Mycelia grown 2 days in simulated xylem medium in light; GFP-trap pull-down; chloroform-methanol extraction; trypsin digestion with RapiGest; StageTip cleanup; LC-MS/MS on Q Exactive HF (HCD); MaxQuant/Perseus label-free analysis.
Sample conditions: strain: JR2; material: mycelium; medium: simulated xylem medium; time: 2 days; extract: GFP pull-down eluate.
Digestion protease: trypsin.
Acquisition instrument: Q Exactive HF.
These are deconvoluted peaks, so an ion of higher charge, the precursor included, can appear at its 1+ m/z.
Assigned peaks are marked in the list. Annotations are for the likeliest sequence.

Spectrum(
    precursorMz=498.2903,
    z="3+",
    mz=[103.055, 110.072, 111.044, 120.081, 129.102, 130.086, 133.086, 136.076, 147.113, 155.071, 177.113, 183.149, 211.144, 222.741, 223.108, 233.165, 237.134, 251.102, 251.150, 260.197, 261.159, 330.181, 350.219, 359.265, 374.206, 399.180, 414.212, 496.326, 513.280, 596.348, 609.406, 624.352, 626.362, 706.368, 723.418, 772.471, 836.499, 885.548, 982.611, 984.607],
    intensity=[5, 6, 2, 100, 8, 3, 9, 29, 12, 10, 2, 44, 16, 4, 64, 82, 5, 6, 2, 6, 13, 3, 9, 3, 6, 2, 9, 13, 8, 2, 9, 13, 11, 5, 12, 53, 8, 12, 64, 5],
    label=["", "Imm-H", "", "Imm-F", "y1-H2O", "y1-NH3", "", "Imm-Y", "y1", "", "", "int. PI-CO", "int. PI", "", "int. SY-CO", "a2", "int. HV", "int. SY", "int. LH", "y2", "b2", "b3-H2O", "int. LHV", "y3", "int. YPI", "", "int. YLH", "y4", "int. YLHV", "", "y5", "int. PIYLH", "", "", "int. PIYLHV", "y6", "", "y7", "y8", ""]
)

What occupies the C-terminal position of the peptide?
The residue is lysine (K).

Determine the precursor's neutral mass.
Multiplying (m/z − 1.00728) by 3 gives a neutral mass of 1491.849 Da.

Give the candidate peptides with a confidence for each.
FISYPIYLHVLK
Estimated confidence: high, 99%

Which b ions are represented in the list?
b2.